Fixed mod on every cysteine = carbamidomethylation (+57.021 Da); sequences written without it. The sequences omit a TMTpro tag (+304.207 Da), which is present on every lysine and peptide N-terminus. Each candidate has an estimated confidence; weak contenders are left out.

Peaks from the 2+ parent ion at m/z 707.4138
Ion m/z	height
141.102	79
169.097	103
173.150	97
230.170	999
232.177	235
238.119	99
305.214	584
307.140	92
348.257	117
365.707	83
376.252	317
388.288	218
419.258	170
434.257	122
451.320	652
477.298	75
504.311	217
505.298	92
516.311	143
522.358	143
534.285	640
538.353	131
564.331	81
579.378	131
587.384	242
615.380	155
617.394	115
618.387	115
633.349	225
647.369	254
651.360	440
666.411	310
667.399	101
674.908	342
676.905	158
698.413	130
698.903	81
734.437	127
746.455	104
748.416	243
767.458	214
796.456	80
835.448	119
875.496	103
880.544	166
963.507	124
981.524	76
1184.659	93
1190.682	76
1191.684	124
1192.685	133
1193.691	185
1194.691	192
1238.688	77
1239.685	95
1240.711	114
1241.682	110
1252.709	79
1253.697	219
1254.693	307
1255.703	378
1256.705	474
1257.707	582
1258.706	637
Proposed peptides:
- NDLTSQK 99%
Modified residues: only the fixed ones | Intensity explained: 28% | Cleavages seen: 6 of 6 | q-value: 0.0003 | Source protein: Ras-related protein RABD2b (RABD2B, Q9FPJ4) | Position in protein: 123-129 | Organism: Arabidopsis thaliana | Precursor neutral mass: 1412.813 Da | Order not fixed by the main ion series: none
Assignments: y1 = 451.320, b2 = 534.285, cleaved tag = 305.214, y3 = 666.411, b3 = 647.369, b4 = 748.416, y4 = 767.458, b1 = 419.258, y5 = 880.544, y2 = 579.378, precursor-H2O^2 = 698.413, b6 = 963.507, b5 = 835.448, precursor-NH3^2 = 698.903

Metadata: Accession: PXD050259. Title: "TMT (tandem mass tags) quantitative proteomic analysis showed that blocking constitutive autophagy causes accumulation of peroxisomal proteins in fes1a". Sample organism: Arabidopsis thaliana. Conditions of this sample: material: seedlings; medium: MS solid medium. Peptides were produced with trypsin as the protease. How were the spectra acquired? On Q Exactive HF, using HCD.